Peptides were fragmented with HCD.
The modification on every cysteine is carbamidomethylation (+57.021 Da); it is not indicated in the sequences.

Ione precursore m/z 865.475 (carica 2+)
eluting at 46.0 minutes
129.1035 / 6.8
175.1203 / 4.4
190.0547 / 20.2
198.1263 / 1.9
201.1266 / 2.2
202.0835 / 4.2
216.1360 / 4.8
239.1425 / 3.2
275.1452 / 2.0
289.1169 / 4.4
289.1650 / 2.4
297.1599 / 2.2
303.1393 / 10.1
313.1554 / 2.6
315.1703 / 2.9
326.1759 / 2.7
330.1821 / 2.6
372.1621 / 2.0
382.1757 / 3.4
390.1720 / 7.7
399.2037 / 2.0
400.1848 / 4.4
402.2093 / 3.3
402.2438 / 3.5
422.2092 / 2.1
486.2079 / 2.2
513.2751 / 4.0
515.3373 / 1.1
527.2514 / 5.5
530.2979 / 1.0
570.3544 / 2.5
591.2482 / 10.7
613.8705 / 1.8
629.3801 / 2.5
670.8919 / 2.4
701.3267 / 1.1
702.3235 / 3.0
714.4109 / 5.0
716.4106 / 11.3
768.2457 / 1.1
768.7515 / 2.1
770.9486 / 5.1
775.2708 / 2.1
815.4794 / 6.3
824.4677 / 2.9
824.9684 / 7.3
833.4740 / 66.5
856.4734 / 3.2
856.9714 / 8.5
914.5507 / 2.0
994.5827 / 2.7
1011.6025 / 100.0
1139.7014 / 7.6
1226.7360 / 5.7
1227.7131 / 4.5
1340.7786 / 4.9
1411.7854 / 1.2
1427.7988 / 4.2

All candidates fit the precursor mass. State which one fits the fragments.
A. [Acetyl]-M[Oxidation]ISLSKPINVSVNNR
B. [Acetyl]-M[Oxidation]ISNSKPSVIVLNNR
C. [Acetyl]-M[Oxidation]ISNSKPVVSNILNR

[Acetyl]-M[Oxidation]ISNSKPVVSNILNR (C).

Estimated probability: 99%
Ion assignments: 175.12 y1 +R | 289.17 y2 +N | 402.24 y3 +L | 515.34 y4 +I | 629.38 y5 +N | 716.41 y6 +S | 815.48 y7 +V | 914.55 y8 +V | 1011.60 y9 +P | 1139.70 y10 +K | 570.35 y10 2+ | 1226.74 y11 +S | 613.87 y11 2+ | 1340.78 y12 +N | 670.89 y12 2+ | 1427.80 y13 +S | 714.41 y13 2+ | 770.95 y14 2+ +I | 190.05 b1 +[Acetyl]-M[Oxidation] | 303.14 b2 +I | 390.17 b3 +S | 591.25 b5 +NS | 994.58 y9-NH3 | 239.14 b2-CH4SO | 326.18 b3-CH4SO | 372.16 b3-H2O | 486.21 b4-H2O | 527.25 b5-CH4SO | 701.33 b6-H2O | 702.32 b6-NH3 | 400.18 b7-NH3 2+ | 275.15 a2 | 833.47 prec-CH4SO 2+ | 856.47 prec-H2O 2+ | 856.97 prec-NH3 2+ | 198.13 int SK-H2O | 201.13 int IS | 202.08 int SN | 216.14 int SK | 289.12 int SNS | 297.16 int ISN-H2O | 315.17 int ISN | 330.18 int NSK